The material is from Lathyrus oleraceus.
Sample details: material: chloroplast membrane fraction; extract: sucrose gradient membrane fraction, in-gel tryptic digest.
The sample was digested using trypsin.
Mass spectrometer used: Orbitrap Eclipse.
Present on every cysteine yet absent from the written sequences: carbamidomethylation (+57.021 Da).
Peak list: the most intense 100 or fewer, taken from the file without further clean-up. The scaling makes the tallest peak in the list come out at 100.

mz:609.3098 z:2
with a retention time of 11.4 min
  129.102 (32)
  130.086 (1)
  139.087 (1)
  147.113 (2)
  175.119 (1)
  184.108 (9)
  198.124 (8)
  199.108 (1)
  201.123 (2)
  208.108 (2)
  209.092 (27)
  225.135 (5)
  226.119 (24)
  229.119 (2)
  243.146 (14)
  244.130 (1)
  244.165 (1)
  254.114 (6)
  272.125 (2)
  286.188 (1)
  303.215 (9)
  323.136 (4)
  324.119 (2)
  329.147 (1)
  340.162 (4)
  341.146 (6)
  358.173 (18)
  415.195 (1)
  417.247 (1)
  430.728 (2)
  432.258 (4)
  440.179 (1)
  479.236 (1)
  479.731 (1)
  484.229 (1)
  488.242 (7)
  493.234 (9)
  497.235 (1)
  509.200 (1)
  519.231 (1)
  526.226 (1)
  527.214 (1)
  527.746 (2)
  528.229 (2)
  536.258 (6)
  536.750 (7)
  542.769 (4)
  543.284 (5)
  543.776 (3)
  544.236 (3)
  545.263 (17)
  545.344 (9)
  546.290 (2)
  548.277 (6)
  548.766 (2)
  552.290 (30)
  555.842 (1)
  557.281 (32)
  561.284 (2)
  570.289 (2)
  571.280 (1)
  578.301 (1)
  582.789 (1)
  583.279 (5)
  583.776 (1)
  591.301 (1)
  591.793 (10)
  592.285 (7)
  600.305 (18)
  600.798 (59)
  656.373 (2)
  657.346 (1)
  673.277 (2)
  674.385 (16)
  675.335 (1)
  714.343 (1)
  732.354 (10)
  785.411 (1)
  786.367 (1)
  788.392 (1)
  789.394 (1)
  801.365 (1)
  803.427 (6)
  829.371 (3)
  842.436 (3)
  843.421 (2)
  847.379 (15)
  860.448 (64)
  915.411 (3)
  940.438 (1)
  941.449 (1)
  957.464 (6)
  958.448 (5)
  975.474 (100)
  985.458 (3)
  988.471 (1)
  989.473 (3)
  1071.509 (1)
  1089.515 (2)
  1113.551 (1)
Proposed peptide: NKDGEELERK
Assignment confidence: 99%
Competing matches: nothing close
Mods: none
Molecular formula: C49H84N16O20
Theoretical neutral mass: 1216.6048 Da
Precursor mass error: +0.2 ppm
Cleavages seen: 9 of 9
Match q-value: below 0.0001
Protein: Outer envelope protein 80 (KIW84_057916, A0A9D4X4X6)
Taxon: Pisum sativum
Peak assignments: y1-H2O 129.102; y1-NH3 130.086; y1 147.113; b2-H2O 225.135; b2-NH3 226.119; b2 243.146; internal KD 244.130; y2-NH3 286.188; y2 303.215; b3-H2O 340.162; b3-NH3 341.146; b3 358.173; b4 415.195; y7²⁺ 430.728; y3 432.258; y8-H2O²⁺ 479.236; y8-NH3²⁺ 479.731; y8²⁺ 488.242; b5-H2O 526.226; b5-NH3 527.214; b9-NH3²⁺ 527.746; b9²⁺ 536.258; y9-H2O²⁺ 543.284; b5 544.236; y4 545.344; y9²⁺ 552.290; precursor-H2O²⁺ 600.305; precursor-NH3²⁺ 600.798; y5-H2O 656.373; b6 673.277; y5 674.385; y6-H2O 785.411; b7 786.367; y6 803.427; y7-H2O 842.436; y7-NH3 843.421; y7 860.448; b8 915.411; y8-H2O 957.464; y8-NH3 958.448; y8 975.474; b9 1071.509